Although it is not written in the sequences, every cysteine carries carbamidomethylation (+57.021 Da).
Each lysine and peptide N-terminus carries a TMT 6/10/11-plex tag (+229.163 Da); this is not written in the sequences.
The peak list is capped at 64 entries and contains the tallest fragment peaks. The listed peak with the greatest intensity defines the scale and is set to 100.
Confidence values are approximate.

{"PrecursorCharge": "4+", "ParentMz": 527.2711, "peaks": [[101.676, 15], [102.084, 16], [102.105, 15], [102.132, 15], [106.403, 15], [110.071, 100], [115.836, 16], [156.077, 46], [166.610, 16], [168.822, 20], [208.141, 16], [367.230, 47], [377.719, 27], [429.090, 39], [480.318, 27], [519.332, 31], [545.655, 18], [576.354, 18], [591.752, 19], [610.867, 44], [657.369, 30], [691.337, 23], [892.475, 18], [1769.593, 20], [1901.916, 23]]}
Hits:
1) HLAEKNS(+79.97)PAQAQHH - 99%
Calculated monoisotopic mass: 2105.0573 Da | Intensity explained: 50% | Bonds covered: 6 of 13 | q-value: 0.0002 | Observed mass: 2105.055 Da | Order not fixed by the main ion series: A3-K5, S7-P8, A9-H13
Explained peaks: [(156.077, "y1"), (691.337, "y6"), (367.230, "b1"), (480.318, "b2"), (519.332, "b5^2"), (576.354, "b6^2"), (610.867, "b7-98^2"), (110.071, "imm H")]

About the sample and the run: The sample under study is from Rattus norvegicus. The sample: strain: INS-1E; material: cell lysate; medium: Krebs-Ringer bicarbonate HEPES buffer; extract: TiO2 phosphopeptide-enriched; multiplexed conditions: high glucose 16.7 mM and low glucose 2.5 mM at 5, 30 and 60 min. Enzymatic digestion was performed using trypsin. The measurements were made on LTQ Orbitrap Elite.